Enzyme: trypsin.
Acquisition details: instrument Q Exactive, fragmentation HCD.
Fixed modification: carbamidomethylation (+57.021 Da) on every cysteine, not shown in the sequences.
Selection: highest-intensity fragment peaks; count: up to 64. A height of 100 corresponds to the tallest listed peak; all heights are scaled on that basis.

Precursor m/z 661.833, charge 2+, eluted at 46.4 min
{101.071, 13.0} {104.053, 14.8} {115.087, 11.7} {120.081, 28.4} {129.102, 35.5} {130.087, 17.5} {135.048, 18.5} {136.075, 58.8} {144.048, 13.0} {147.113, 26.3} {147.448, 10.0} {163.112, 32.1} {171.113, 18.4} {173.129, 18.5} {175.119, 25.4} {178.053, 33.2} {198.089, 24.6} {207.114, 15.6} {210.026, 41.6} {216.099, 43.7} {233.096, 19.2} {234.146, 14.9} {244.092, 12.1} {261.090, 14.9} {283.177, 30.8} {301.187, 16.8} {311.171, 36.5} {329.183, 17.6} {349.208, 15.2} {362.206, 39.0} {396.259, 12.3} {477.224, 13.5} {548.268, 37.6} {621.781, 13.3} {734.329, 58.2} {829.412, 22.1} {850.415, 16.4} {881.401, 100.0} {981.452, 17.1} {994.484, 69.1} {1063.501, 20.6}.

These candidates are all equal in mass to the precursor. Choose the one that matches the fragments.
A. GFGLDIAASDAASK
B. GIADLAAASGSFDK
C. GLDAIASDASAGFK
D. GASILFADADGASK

Result: D, GASILFADADGASK.

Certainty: confident
Matched peaks:
m/z 101.071: a2
m/z 120.081: imm. F
m/z 129.102: y1-H2O
m/z 130.087: y1-NH3
m/z 147.113: y1
m/z 198.089: b3-H2O
m/z 216.099: b3
m/z 234.146: y2
m/z 244.092: int ADG
m/z 301.187: a4
m/z 311.171: b4-H2O
m/z 329.183: b4
m/z 362.206: y4
m/z 477.224: y5
m/z 548.268: y6
m/z 734.329: y8
m/z 881.401: y9
m/z 994.484: y10